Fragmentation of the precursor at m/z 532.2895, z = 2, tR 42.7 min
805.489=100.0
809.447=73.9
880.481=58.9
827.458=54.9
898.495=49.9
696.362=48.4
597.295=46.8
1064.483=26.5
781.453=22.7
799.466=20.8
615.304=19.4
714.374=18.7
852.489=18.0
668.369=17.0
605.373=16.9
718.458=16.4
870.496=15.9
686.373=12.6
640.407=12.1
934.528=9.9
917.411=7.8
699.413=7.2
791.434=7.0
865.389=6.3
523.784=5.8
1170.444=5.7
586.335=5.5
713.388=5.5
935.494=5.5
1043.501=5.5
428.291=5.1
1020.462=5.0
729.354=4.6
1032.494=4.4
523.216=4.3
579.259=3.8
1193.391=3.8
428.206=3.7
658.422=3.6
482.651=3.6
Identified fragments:
y5	605.373
y6 +L	718.458
y7 +S	805.489
y8 +E	934.528
b5	615.304
b6 +V	714.374
b7 +L	827.458
b8 +A	898.495
b5-H2O	597.295
b6-H2O	696.362
b7-H2O	809.447
b8-H2O	880.481
a6	686.373
a7	799.466
a8	870.496
Interpretation: EESLRVLAF [almost certain]
Molecular formula: C48H78N12O15 | Mass error: -6.1 ppm | Backbone bonds with an ion: 8 of 8 | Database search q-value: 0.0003

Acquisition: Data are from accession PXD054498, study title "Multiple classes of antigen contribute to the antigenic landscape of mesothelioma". Source species: Homo sapiens. Recorded for this sample: material: pleural effusion cells; clinical group: epithelioid malignant pleural mesothelioma; extract: HLA class I peptides (W6/32 immunoprecipitation). Enzyme field: none; sample not digested. Acquired on Bruker Daltonics timsTOF series.